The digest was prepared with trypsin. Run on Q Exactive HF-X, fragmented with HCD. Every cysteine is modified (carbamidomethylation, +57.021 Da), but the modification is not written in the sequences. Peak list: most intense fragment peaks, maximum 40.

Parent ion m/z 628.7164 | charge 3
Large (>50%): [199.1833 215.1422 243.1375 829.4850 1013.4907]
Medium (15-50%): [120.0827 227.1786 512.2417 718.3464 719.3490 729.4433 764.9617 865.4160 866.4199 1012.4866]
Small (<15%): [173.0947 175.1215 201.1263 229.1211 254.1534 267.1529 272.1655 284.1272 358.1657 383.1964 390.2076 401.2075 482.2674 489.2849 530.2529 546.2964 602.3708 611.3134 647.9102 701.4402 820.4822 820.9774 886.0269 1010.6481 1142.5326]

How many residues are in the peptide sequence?
16 residues long.

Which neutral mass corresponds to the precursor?
Neutral mass: 1883.127 Da; formula: (m/z − 1.00728) × 3.

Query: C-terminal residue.
Arginine, i.e. R.

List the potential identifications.
LIEAYQRPVIVLSINR - 0.99

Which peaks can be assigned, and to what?
y1+ at 175.1215, a2+ at 199.1833, b2+ at 227.1786, y4+ at 489.2849, y5+ at 602.3708, y11++ at 647.9102, y6+ at 701.4402, y12++ at 729.4433, y13++ at 764.9617, y14-H2O++ at 820.4822, y14-NH3++ at 820.9774, y14++ at 829.4850, y15++ at 886.0269, y9+ at 1010.6481
Likely interfering peptide: IEFFGDEIER [z=2] - b2+ at 243.1375, b3+ at 390.2076, y4+ at 546.2964, y6+ at 718.3464, y7+ at 865.4160, y8+ at 1012.4866